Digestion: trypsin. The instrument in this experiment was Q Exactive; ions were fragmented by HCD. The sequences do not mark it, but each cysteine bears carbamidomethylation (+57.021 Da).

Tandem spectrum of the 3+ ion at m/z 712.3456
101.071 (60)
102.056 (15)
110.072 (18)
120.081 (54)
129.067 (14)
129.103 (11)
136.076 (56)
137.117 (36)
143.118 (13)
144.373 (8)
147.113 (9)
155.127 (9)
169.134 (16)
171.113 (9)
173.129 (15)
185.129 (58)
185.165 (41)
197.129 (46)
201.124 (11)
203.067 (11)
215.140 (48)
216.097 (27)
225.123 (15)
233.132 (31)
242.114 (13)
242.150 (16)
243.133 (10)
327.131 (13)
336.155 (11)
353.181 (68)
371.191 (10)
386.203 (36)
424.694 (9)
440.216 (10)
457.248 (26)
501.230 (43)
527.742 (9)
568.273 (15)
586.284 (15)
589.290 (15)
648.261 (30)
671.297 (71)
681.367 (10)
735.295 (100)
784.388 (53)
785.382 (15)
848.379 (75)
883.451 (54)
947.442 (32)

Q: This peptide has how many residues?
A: 19 residues long.

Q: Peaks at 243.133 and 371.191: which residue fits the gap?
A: gap=128.058; residue=glutamine (Q); residue mass=128.059

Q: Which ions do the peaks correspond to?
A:
- y1, 185.13
- y3, 386.20
- y4, 501.23
- y5, 648.26
- y6, 735.30
- y7, 848.38
- y7++, 424.69
- y8, 947.44
- b2, 243.13
- b3, 371.19
- b5, 586.28
- y4-H2O++, 242.11
- y6-CH4SO, 671.30
- y8-CH4SO, 883.45
- b2-H2O, 225.12
- b3-H2O, 353.18
- b4-H2O, 440.22
- b5-H2O, 568.27
- a1, 102.06
- a2, 215.14
- internal IS-CO, 173.13
- internal IS, 201.12
- internal SD, 203.07
- internal QS, 216.10
- internal LQ, 242.15
- imm Q, 101.07

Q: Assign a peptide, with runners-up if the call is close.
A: ELQSQISDTSVVLSM(ox)DNSR(+10), very high, 99%

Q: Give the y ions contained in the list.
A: y1, y3, y4, y5, y6, y7 and y8.

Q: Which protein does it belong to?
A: Keratin, type II cytoskeletal 7 (KRT7, P08729, Homo sapiens), residues 235 to 253 (shared; other genes: 1).